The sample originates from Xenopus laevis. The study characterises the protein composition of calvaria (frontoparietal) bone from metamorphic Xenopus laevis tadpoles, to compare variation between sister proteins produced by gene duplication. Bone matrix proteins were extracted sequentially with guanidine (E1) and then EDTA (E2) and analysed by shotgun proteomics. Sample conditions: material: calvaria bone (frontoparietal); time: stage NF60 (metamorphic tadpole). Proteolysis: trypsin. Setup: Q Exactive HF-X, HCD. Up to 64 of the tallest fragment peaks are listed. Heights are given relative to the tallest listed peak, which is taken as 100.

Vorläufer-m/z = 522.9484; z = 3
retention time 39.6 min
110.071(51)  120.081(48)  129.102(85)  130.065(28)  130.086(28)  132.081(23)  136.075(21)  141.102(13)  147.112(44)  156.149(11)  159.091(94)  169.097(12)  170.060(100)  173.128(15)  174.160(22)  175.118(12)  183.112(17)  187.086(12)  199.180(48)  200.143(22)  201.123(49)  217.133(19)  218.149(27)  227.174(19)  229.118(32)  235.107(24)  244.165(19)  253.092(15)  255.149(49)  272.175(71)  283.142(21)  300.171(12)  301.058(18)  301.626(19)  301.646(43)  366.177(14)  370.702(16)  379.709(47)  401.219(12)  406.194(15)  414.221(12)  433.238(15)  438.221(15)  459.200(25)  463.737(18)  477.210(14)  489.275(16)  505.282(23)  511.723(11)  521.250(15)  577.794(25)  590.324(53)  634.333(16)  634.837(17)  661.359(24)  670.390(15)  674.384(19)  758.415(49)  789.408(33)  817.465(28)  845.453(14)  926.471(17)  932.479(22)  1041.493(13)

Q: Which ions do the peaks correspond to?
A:
  110.071 imm H
  129.102 y1-H2O
  130.086 y1-NH3
  147.112 y1
  159.091 imm W
  201.123 y2-NH3
  218.149 y2
  272.175 a2
  300.171 b2
  366.177 LDH internal
  433.238 y4
  438.221 b7-H2O²⁺
  463.737 y8²⁺
  521.250 y9²⁺
  577.794 y10²⁺
  634.333 y11²⁺
  634.837 y11²⁺ 13C
  674.384 y6
  789.408 y7
  926.471 y8
  1041.493 y9

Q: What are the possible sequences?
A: WLILDHN[Deamidated]QLTNAK
Match probability: 95%
Runners-up: none in contention

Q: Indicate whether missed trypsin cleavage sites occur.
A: Count: 0.